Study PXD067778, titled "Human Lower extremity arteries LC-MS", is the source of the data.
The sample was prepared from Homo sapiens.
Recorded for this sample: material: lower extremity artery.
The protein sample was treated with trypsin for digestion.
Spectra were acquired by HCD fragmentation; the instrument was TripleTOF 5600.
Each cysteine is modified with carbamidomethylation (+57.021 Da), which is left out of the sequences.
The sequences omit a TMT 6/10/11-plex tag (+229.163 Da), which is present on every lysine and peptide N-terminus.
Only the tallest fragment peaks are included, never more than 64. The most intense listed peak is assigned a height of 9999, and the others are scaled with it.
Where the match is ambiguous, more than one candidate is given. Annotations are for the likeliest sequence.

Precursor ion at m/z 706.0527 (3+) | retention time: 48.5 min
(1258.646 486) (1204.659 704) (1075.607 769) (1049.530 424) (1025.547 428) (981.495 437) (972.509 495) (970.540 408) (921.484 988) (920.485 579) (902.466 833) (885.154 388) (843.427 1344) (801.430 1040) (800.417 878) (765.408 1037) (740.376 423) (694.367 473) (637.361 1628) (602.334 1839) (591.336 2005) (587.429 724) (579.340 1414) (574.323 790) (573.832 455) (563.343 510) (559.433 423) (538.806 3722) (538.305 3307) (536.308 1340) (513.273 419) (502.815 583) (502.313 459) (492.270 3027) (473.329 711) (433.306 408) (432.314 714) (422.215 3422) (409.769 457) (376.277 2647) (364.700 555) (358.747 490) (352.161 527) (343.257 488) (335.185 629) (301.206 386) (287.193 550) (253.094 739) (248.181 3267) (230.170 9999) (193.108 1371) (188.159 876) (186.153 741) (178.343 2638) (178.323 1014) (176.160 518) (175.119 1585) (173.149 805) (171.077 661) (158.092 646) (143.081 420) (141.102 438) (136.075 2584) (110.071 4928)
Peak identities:
136.075 → imm(Y)
230.170 → intact tag
376.277 → y1
536.308 → y2
538.305 → b6 2+
538.806 → b6 2+ M+1
559.433 → a1
573.832 → b7 2+
587.429 → b1
602.334 → b8 2+
637.361 → y3
800.417 → y4
970.540 → y6
1075.607 → b6
Putative peptide: KAGMNDAGLYTCK
How sure: 0.99
Modified residues: only the fixed ones
Share of listed intensity explained: 38%
Species: Homo sapiens